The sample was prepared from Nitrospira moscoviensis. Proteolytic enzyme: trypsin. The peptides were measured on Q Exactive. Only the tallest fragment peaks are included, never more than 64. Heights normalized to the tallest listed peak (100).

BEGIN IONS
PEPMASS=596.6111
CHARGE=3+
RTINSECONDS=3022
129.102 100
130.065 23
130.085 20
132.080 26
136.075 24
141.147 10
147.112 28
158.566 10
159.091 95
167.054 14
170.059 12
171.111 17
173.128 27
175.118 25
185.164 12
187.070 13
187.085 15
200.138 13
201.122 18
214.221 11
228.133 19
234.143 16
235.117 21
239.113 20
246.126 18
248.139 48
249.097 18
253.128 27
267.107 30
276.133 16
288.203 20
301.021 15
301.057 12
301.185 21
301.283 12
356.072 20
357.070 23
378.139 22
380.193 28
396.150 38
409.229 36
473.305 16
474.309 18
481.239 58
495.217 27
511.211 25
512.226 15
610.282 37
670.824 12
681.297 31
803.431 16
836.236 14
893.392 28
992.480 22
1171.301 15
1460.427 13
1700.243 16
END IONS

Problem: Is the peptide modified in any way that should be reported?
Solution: No reportable modification.

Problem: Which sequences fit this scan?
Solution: LEHTPEGEVWVEEHP [very strong]

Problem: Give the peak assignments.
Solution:
- 159.091: immonium W
- 235.117: y2-H2O+
- 253.128: y2+
- 378.139: internal EEH-H2O
- 380.193: b3+
- 396.150: internal EEH
- 481.239: b4+
- 495.217: internal VEEH
- 511.211: y4+
- 610.282: y5+
- 893.392: b8+
- 992.480: b9+

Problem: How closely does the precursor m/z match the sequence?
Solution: -2.7 ppm, based on a calculated m/z of 596.6127.